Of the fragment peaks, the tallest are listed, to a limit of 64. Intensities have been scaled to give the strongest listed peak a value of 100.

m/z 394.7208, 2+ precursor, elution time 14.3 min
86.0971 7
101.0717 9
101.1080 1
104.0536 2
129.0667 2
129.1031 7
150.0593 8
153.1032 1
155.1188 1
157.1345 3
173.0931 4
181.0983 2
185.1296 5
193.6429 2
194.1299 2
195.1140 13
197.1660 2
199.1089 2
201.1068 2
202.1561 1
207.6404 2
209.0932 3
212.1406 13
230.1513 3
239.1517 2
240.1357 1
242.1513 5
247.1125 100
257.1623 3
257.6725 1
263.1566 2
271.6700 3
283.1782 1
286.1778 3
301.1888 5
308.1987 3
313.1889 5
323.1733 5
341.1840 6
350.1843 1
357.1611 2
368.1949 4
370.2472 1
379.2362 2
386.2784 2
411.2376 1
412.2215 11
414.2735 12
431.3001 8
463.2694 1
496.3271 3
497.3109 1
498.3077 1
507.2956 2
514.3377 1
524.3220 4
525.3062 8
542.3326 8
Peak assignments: y1 at 150.0593, y2 at 247.1125, b2 at 230.1513, b3 at 301.1888, b4 at 414.2735, b4++ at 207.6404, b5 at 542.3326, b5++ at 271.6700, y3-H2O at 357.1611, b2-H2O at 212.1406, b3-H2O at 283.1782, b5-H2O at 524.3220, b5-NH3 at 525.3062, b5-NH3++ at 263.1566, a1 at 101.1080, a2 at 202.1561, a4 at 386.2784, a5 at 514.3377, internal AL-CO at 157.1345, internal TA at 173.0931, internal AL at 185.1296, internal LQ at 242.1513, internal TAL at 286.1778, internal ALQ at 313.1889, imm(L/I) at 86.0971, imm(Q) at 101.0717, imm(M) at 104.0536
Proposed peptides:
1. KTALQPM	0.99
Calculated mass: 787.4262 Da
Explained intensity: 69%
Backbone bonds with an ion: 5 of 6
Source protein: Uromodulin (UMOD, P07911)
Protein's organism: Homo sapiens
Cleavage: one end was not made by the enzyme
Order not fixed by the main ion series: K1-T2

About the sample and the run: Sample origin: Homo sapiens. Sample conditions: method: Orbitrap Fusion Lumos, chymotrypsin digest, EThcD. The enzyme used for digestion was chymotrypsin. Peptide fragmentation: HCD.